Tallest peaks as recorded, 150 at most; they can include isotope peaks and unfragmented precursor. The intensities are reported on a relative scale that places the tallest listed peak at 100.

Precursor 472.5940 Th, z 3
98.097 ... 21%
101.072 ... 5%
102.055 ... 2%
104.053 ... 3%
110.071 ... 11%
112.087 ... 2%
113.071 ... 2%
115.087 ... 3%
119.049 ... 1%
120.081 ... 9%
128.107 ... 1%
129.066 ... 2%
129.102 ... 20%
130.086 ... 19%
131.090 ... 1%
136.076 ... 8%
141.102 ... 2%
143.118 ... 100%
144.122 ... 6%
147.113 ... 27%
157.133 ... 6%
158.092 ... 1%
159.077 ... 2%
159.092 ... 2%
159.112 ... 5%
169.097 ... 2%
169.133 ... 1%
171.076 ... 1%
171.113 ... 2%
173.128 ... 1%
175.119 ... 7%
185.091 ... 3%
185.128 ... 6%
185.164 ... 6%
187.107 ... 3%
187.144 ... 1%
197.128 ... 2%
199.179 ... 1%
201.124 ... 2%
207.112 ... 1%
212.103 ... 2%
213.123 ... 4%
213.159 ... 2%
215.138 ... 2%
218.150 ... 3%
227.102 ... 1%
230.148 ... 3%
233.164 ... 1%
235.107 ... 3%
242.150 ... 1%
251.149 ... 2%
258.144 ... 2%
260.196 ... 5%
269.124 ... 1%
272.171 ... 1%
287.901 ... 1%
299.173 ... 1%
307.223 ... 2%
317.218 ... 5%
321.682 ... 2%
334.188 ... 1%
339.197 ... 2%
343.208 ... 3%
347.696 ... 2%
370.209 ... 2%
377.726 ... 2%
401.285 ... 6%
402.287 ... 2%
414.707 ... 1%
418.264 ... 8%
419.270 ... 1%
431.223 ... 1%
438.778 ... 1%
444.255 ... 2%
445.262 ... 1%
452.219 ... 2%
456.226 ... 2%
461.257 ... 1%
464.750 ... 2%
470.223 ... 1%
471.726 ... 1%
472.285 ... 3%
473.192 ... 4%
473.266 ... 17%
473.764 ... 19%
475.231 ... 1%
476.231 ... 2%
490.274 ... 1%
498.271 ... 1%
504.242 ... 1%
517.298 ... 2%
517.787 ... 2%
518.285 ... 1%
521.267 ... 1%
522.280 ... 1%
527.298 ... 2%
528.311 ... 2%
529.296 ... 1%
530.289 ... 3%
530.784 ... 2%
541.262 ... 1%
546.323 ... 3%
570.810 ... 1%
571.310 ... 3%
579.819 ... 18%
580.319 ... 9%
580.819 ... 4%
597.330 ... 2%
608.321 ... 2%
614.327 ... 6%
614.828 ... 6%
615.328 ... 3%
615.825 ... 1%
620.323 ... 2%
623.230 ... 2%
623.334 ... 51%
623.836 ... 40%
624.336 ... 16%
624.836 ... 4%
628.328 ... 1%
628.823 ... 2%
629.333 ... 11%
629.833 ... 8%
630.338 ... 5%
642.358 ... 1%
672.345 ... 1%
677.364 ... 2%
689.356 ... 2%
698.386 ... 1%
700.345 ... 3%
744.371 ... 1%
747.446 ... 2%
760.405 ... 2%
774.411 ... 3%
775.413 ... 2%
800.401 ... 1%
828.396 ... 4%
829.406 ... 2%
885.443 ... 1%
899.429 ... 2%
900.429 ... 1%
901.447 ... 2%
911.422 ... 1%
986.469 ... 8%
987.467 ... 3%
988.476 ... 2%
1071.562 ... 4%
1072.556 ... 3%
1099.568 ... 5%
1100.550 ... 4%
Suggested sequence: (cam)-ISVREPMQTGIK (0.85) or other (0.15)
Mods: carbamidomethylation on the N-terminus; Molecular formula: C60H106N18O19S; Mass error: -0.0 ppm; Matched intensity: 57%; From protein: ATP synthase F(1) complex subunit alpha, mitochondrial (Atp5f1a, Q03265); Residues: 183-194; Species: Mus musculus
Ions assigned:
101.07 imm. Q
102.06 imm. E
104.05 imm. M
112.09 imm. R-NH3
129.10 y1-H2O
130.09 y1-NH3
131.09 y1-NH3 isotope
143.12 a1
144.12 a1 isotope
147.11 y1
159.08 internal-TG
159.11 y3²⁺
169.10 internal-SV-H2O
171.11 b1
187.11 internal-SV
201.12 y4-NH3²⁺
227.10 internal-EP
230.15 a2
258.14 b2
260.20 y2
317.22 y3
321.68 b5²⁺
343.21 internal-SVR
370.21 b6²⁺
418.26 y4
419.27 y4 isotope
528.31 y5-H2O
529.30 y5-NH3
530.29 y9²⁺
546.32 y5
570.81 y10-H2O²⁺
571.31 y10-NH3²⁺
579.82 y10²⁺
580.32 y10²⁺ isotope
580.82 y10²⁺ 2nd isotope
614.33 y11-H2O²⁺
614.83 y11-H2O²⁺ isotope
615.33 y11-H2O²⁺ 2nd isotope
615.83 y11-H2O²⁺ 3rd isotope
623.33 y11²⁺
623.84 y11²⁺ isotope
624.34 y11²⁺ 2nd isotope
624.84 y11²⁺ 3rd isotope
642.36 b5
677.36 y6
774.41 y7
775.41 y7 isotope
885.44 y8-H2O

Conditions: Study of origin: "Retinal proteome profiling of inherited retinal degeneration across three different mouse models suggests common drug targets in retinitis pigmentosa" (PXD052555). The sample originates from Mus musculus. The sample: material: retina; genotype: wild type; health: healthy; time: postnatal day 38; setting: dark rearing to postnatal day 28, then cyclic light rearing for 9 days; sex: female. Digestion: trypsin. Run on Q Exactive, fragmented with HCD.